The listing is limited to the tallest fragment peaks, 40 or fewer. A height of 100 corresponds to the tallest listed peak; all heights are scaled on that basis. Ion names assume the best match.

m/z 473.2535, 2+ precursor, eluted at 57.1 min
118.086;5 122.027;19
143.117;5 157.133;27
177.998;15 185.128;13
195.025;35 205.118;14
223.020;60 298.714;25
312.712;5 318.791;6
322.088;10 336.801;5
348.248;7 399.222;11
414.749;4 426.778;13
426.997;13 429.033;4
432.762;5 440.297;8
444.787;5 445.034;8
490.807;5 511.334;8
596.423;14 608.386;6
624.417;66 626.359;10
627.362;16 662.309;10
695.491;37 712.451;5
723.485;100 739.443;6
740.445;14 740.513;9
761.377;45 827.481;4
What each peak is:
m/z 761.377: y7
m/z 157.133: a2
m/z 205.118: y2
m/z 185.128: b2
m/z 662.309: y6
m/z 626.359: b6
m/z 440.297: b4
m/z 118.086: y1
Sequence: AIVREGDSV
Posterior probability: 99%
Competing matches: none in contention
PTMs: none; Chemical formula: C39H68N12O15; Calculated monoisotopic mass: 944.4927 Da; Protein: B-cell receptor CD22 (CD22, P20273)

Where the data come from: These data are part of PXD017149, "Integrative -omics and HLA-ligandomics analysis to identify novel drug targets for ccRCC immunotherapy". The sample was sourced from Homo sapiens. Undigested sample; no protease applied. Instrument: LTQ Orbitrap; fragmentation: HCD.